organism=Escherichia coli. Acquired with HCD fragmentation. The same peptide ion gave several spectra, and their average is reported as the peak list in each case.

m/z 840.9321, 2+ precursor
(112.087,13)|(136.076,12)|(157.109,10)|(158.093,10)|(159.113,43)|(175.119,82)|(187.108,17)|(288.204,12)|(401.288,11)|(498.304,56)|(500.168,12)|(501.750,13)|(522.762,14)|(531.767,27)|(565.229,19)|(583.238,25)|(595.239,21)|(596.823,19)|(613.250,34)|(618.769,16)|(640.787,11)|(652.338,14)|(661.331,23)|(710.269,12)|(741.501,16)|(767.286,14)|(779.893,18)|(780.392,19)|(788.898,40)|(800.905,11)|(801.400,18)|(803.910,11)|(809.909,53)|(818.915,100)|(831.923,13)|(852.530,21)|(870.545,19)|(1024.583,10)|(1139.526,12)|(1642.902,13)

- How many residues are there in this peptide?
  It contains 14 residues.

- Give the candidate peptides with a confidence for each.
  {"SVEELNTELLNLLR and a potassium ion in place of a proton (+37.956 Da), position not fixed by the fragments": 0.99}

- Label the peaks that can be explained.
  175.119	y1
498.304	y4-NH3
159.113	a2
788.898	y13-NH3(2+)
852.530	y7-H2O
870.545	y7
187.108	b2
741.501	y6
112.087	imm. R-NH3
831.923	prec-H2O(2+)
288.204	y2
401.288	y3
157.109	y1-H2O
158.093	y1-NH3

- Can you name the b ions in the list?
  b2.